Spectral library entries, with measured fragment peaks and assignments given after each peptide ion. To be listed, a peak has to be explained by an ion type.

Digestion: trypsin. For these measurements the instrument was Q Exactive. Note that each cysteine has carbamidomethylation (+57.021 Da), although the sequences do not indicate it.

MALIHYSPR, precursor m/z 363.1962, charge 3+
add_peak(110.072, 966) <H immonium>
add_peak(158.093, 154) <y1-NH3>
add_peak(175.120, 999) <y1>
add_peak(255.146, 112) <y2-NH3>
add_peak(359.205, 181) <y3>
add_peak(522.269, 428) <y4>
add_peak(659.328, 752) <y5>
Match confidence: 99%